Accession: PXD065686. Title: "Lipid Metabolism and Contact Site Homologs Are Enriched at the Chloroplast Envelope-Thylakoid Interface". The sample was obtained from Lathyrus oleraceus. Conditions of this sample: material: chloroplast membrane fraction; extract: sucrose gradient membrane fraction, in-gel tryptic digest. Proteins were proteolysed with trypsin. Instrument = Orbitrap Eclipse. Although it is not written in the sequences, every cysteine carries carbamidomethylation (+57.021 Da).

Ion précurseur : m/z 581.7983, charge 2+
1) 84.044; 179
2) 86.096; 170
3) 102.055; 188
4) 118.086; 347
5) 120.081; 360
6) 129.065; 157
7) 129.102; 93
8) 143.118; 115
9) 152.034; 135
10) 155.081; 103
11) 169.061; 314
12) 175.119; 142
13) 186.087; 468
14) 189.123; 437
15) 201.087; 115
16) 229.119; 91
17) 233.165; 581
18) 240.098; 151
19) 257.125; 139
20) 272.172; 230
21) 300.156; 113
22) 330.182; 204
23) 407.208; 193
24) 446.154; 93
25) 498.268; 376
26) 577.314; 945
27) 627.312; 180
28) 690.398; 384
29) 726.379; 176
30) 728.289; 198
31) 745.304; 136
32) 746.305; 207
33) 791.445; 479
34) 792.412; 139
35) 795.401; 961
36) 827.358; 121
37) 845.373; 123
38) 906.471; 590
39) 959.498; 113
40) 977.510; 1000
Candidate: GQADTIGITMR
ID confidence: very strong
Competing matches: -
PTMs: none; Share of listed intensity explained: 47%; Cleavages seen: 7 of 10; From protein: DNA-directed RNA polymerase subunit alpha (rpoA, P13911); Protein positions: 40-50; Taxon: Pisum sativum; Observed mass: 1161.582 Da; Order not fixed by the main ion series: G1-Q2, G7-I8, T9-M10
Identified fragments: 175.119 y1, 407.208 y3, 577.314 y5, 690.398 y6, 791.445 y7, 906.471 y8, 977.510 y9, 186.087 b2, 257.125 b3, 959.498 y9-H2O, 169.061 b2-NH3, 240.098 b3-NH3, 84.044 immonium Q-NH3, 86.096 immonium L/I